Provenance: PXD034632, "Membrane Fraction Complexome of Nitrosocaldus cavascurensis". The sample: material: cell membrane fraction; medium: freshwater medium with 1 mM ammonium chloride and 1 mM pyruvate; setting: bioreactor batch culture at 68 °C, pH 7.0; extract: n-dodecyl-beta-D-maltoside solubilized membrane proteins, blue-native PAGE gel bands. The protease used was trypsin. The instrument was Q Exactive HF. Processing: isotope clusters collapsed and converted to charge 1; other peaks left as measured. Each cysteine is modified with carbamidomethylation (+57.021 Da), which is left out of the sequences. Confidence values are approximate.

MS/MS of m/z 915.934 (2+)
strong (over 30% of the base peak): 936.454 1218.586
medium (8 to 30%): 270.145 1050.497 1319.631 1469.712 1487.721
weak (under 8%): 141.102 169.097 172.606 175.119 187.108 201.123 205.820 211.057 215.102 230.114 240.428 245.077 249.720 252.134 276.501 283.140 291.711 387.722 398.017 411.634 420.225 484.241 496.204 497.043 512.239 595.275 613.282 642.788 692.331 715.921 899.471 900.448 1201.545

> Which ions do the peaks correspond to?
175.119 y1, 692.331 y6, 936.454 y8, 1050.497 y9, 1218.586 y11, 1319.631 y12, 1487.721 y14, 215.102 b2, 512.239 b5, 613.282 b6, 1469.712 y14-H2O, 595.275 b6-H2O, 187.108 a2, 484.241 a5, 141.102 internal-PA-CO, 169.097 internal-PA, 245.077 internal-DE, 252.134 internal-PAT-H2O, 270.145 internal-PAT, 283.140 internal-PAN

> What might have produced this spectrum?
VDEPATPANPFSNTNTR
Probability correct: 99%

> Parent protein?
Putative Surface associated S-layer protein (NCAV_0187, A0A2K5AP30), residues 122 to 138.

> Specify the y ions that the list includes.
y1, y6, y8, y9, y11, y12 and y14.

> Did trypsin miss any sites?
Missed cleavages: none.